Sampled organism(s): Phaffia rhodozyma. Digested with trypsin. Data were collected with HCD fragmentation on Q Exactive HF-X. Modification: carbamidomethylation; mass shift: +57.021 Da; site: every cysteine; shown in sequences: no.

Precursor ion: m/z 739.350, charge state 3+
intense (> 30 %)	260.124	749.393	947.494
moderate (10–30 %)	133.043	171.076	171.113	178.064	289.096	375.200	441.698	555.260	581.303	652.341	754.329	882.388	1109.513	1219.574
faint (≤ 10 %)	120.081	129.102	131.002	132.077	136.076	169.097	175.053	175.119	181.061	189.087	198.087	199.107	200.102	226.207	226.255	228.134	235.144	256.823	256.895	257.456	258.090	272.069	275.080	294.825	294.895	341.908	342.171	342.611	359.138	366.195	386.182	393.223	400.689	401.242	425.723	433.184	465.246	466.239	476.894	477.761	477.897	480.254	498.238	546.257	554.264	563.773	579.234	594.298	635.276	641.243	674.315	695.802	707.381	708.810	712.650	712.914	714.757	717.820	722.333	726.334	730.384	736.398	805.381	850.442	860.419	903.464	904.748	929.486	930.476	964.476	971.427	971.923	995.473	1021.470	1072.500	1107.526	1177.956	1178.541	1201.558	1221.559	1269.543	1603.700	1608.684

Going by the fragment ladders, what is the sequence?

The precursor sits at m/z 739.350 with charge 3+, so the neutral mass is 2215.028 Da.

Reading from the C-terminal end, the y series starts at water plus a proton (19.018):
y1 175.119: +156.101 = R
y3 393.223: +218.104 = tentatively A + F, order unknown
y4 480.254: +87.031 = S
y5 581.303: +101.049 = T
y6 652.341: +71.038 = A
y7 749.393: +97.052 = P
y8 850.442: +101.049 = T
y9 947.494: +97.052 = P
y10 1107.526: +160.032 = C(+57.02)
y11 1221.559: +114.033 = N
From the last y ion up to MH+: 994.48 = a gap (residues unknown)

Reading from the N-terminal end, the b series starts at a proton (1.007):
b2 289.096: +288.089 = tentatively C(+57.02) + Q, order unknown
b 641.243: +352.147 = a gap (residues unknown)
b 754.329: +113.086 = L/I
b 882.388: +128.059 = Q
b 995.473: +113.085 = L/I
b 1109.513: +114.040 = N
b 1269.543: +160.030 = C(+57.02)

These singly charged ions give only part of the sequence: [288.089][352.147]LQLNCPTPATS[218.104]R. Any L could be I.

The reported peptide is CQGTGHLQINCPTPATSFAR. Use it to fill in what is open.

C[+57.0215]Q weighs 288.089, for the gap of 288.089.
GTGH weighs 352.150, for the gap of 352.147.
FA weighs 218.106, for the gap of 218.104.
The peptide's calculated mass is 2215.026 Da.

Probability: 99%
Fragment matches: 175.119 [y1]; 393.223 [y3]; 480.254 [y4]; 581.303 [y5]; 652.341 [y6]; 749.393 [y7]; 375.200 [y7 2+]; 850.442 [y8]; 425.723 [y8 2+]; 947.494 [y9]; 1107.526 [y10]; 554.264 [y10 2+]; 1221.559 [y11]; 964.476 [y18 2+]; 289.096 [b2]; 641.243 [b6]; 754.329 [b7]; 882.388 [b8]; 441.698 [b8 2+]; 995.473 [b9]; 498.238 [b9 2+]; 1109.513 [b10]; 555.260 [b10 2+]; 1269.543 [b11]; 635.276 [b11 2+]; 1021.470 [b19 2+]; 366.195 [y7-H2O 2+]; 929.486 [y9-H2O]; 465.246 [y9-H2O 2+]; 272.069 [b2-NH3]; 433.184 [b8-NH3 2+]; 546.257 [b10-H2O 2+]; 133.043 [a1]; 726.334 [a7]; 169.097 [internal PA]; 171.076 [internal TS-H2O]; 171.113 [internal PT-CO]; 189.087 [internal TS]; 199.107 [internal PT]; 228.134 [internal IN]; 258.090 [internal CP]; 260.124 [internal ATS]; 275.080 [internal NC]; 359.138 [internal CPT]; 120.081 [imm F]